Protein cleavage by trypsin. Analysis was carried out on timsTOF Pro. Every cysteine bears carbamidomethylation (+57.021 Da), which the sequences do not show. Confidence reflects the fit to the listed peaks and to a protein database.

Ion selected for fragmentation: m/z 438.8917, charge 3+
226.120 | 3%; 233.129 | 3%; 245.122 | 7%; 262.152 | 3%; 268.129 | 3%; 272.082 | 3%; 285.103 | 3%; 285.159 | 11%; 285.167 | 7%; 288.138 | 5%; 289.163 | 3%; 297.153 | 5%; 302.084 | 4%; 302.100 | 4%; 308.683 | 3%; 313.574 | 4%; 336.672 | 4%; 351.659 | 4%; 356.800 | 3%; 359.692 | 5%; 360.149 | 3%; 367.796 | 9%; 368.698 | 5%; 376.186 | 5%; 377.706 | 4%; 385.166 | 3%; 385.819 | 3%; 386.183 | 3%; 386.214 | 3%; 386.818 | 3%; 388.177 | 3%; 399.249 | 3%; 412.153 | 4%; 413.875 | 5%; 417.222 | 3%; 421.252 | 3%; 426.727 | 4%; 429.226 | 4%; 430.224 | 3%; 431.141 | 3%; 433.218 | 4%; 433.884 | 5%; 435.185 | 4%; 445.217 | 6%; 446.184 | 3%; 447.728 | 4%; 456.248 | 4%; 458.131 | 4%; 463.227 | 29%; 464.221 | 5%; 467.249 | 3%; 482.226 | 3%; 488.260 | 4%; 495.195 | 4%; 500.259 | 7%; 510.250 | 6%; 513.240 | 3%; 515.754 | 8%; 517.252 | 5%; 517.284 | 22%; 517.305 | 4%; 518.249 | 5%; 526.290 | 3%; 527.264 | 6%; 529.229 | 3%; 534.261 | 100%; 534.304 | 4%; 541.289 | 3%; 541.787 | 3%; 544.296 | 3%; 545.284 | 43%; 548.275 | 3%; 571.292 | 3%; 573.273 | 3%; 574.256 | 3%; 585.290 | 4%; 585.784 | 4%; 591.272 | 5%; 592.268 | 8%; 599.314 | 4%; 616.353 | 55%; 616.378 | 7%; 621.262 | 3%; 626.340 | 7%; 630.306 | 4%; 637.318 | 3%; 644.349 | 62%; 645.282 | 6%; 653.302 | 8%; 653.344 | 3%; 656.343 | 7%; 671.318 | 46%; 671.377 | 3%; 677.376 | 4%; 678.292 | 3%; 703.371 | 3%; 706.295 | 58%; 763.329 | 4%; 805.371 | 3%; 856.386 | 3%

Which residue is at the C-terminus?
Arginine [R].

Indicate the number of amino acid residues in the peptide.
Residue count: 11.

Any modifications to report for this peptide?
No modification to report.

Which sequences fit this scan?
QRPYVHASNSR
Match confidence: 99%

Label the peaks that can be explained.
262.152	y2
463.227	y4
534.261	y5
671.318	y6
515.754	y9++
285.167	b2
545.284	b4
644.349	b5
426.727	b7++
527.264	b9++
245.122	y2-NH3
445.217	y4-H2O
653.302	y6-H2O
585.290	y10-NH3++
626.340	b5-H2O
517.284	a4
616.353	a5
433.218	p-NH3+++
360.149	int. ASNS
417.222	int. RPY

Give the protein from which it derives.
Uncharacterized protein CC_0911 (CC_0911, P33976), residues 323 to 333.

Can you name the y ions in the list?
y2, y4, y5, y6 and y9.